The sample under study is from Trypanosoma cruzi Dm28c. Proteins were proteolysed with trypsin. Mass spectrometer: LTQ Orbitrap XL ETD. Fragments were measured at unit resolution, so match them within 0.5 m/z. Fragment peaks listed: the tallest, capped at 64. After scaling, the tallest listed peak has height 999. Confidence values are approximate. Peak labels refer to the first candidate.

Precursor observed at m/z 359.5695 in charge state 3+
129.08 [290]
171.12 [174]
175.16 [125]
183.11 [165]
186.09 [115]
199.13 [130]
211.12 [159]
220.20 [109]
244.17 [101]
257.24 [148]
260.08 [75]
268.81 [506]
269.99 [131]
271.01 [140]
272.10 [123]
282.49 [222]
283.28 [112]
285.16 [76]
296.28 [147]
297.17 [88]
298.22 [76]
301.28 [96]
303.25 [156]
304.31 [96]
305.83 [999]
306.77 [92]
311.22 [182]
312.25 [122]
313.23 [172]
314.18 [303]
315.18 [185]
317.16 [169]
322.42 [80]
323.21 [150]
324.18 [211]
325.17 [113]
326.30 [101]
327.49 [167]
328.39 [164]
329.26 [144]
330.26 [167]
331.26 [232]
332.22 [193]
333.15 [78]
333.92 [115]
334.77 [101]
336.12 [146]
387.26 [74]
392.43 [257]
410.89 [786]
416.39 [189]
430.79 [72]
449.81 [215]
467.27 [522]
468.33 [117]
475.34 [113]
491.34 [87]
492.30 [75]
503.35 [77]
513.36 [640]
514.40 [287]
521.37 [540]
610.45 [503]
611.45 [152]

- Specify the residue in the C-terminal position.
  That is arginine (R).

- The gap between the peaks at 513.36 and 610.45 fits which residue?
  Subtraction gives 97.09, which matches the residue mass of proline (P) (97.05).

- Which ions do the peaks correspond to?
  y1 = 175.16 | y2 = 303.25 | y3 = 416.39 | y4 = 513.36 | y5 = 610.45 | y5^2+ = 305.83 | y7^2+ = 410.89 | y9^2+ = 503.35 | b2 = 129.08 | b5 = 467.27 | b7^2+ = 331.26 | y2-H2O = 285.16 | b7-H2O^2+ = 322.42 | b3 or y4^2+ = 257.24 | b5 isotope = 468.33 | y4 isotope = 514.40 | y5 isotope = 611.45

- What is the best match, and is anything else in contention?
  #1 AGKPLPPLKR, 99%

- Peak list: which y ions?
  y1, y2, y3, y4, y5, y7 and y9.

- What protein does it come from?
  Transmembrane 9 superfamily member (C4B63_7g345, A0A2V2VY04), residues 520 to 529; number of other genes with the same peptide: 2.

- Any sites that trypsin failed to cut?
  1 altogether: after K9.